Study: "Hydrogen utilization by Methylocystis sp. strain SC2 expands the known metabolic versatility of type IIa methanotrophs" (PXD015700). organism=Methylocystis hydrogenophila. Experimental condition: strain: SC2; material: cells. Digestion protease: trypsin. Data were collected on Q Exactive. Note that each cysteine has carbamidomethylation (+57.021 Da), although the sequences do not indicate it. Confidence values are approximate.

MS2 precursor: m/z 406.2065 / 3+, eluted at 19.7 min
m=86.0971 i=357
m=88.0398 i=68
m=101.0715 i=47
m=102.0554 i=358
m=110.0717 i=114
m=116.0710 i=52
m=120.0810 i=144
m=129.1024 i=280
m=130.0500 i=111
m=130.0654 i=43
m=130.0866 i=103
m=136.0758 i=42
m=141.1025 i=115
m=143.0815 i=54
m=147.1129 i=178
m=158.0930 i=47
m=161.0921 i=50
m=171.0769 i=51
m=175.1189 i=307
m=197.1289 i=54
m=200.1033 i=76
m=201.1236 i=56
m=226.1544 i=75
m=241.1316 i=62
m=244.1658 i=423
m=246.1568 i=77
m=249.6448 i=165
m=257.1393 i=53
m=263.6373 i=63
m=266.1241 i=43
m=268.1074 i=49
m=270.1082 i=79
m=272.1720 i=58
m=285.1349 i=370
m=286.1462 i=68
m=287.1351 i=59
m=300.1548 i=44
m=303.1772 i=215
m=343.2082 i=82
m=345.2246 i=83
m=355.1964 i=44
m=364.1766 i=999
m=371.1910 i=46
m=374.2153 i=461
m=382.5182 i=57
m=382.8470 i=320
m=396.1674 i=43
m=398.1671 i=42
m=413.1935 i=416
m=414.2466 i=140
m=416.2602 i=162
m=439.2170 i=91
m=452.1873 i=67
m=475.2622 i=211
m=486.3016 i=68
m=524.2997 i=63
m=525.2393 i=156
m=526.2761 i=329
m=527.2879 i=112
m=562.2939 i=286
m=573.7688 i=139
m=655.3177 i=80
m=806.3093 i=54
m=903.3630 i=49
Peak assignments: imm(L/I) (86.0971); imm(Q) (101.0715); imm(E) (102.0554); imm(H) (110.0717); imm(F) (120.0810); y1-NH3 (158.0930); y1 (175.1189); a2 (257.1393); b2 (285.1349); y2 (303.1772); internal-QLE (371.1910); y3 (374.2153); b3-NH3 (396.1674); b3 (413.1935); y4 (475.2622); b4 (526.2761); y5 (562.2939); b5 (655.3177)
Matches:
  FHQLESTAQR (confidence 0.99)
Mods: none
Monoisotopic mass: 1215.5996 Da
Intensity explained: 42%
Bonds covered: 8 of 9
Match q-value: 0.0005
Measured neutral mass: 1215.598 Da
Order not shown by the fragments: F1-H2